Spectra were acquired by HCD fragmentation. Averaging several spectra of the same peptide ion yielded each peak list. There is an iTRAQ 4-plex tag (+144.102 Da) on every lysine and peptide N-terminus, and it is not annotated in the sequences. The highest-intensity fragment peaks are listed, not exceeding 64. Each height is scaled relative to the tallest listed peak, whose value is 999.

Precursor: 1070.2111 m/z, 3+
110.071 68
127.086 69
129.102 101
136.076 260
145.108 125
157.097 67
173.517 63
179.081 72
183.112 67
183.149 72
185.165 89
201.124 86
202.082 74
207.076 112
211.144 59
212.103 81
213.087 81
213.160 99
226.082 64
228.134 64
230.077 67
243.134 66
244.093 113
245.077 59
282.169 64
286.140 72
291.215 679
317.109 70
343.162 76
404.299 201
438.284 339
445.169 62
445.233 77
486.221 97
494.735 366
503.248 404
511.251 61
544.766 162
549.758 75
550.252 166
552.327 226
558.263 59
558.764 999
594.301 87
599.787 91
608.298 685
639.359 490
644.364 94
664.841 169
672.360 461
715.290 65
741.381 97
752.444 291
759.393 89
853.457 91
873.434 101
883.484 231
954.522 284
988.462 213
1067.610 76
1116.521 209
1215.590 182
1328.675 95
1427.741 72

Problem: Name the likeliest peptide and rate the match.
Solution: HYNISNDQVLVIGDAENDIAMLSNFK
Chance of being right: 99%
Other contenders: none close

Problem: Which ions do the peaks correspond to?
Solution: 291.215 -> y1, 438.284 -> y2, 552.327 -> y3, 639.359 -> y4, 752.444 -> y5, 883.484 -> y6, 954.522 -> y7, 1067.610 -> y8, 282.169 -> b1, 445.233 -> b2, 672.360 -> b4, 759.393 -> b5, 873.434 -> b6, 988.462 -> b7, 494.735 -> b7++, 1116.521 -> b8, 558.764 -> b8++, 1215.590 -> b9, 608.298 -> b9++, 1328.675 -> b10, 664.841 -> b10++, 1427.741 -> b11, 741.381 -> b5-H2O, 486.221 -> b7-NH3++, 549.758 -> b8-H2O++, 550.252 -> b8-NH3++, 599.787 -> b9-NH3++, 644.364 -> a4, 183.112 -> int IS-H2O, 185.165 -> int VL-CO, 201.124 -> int IS, 202.082 -> int SN, 213.160 -> int VL, 228.134 -> int NI, 230.077 -> int ND, 244.093 -> int DQ, 286.140 -> int IGD, 317.109 -> int SND, 343.162 -> int DQV, 445.169 -> int SNDQ, 110.071 -> imm H, 136.076 -> imm Y, 145.108 -> intact tag

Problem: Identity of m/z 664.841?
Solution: At m/z 664.841 the ion is b10++, which denotes the first 10 residues (HYNISNDQVL), charge 2+.